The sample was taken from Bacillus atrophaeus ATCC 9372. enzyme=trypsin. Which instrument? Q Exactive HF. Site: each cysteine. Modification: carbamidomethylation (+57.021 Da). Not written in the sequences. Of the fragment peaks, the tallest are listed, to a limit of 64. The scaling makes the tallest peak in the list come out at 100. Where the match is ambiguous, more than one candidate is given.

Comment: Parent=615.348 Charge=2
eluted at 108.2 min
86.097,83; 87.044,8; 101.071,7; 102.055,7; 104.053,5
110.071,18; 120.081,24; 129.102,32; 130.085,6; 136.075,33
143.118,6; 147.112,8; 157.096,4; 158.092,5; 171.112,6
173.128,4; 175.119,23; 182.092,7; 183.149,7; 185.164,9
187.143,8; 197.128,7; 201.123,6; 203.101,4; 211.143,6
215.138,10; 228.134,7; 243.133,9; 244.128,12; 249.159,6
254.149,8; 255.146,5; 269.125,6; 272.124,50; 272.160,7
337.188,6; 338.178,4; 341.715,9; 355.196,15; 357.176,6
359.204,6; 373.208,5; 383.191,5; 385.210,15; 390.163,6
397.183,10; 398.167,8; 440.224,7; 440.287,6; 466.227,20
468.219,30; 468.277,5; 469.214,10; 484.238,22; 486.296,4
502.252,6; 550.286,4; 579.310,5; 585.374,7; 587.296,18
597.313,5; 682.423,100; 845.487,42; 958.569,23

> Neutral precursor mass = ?
1228.681 Da. Working: subtract the proton mass 1.00728 from the m/z, then multiply by 2.

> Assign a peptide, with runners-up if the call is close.
DGVLYPLISPR (99%)

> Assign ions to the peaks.
m/z 682.423: y6+
m/z 86.097: L/I immonium
m/z 272.124: b3+
m/z 845.487: y7+
m/z 136.075: Y immonium
m/z 129.102: internal GV-CO
m/z 958.569: y8+
m/z 175.119: y1+
m/z 385.210: b4+
m/z 244.128: a3+
m/z 341.715: y6++
m/z 585.374: y5+
m/z 183.149: internal PL-CO
m/z 359.204: y3+
m/z 211.143: internal PL
m/z 201.123: internal IS
m/z 158.092: y1-NH3+
m/z 255.146: y2-NH3+
m/z 157.096: internal GV
m/z 173.128: internal IS-CO

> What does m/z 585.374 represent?
The peak at m/z 585.374 is y5+: the last 5 residues (LISPR), charge 1+.

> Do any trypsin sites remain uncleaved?
None.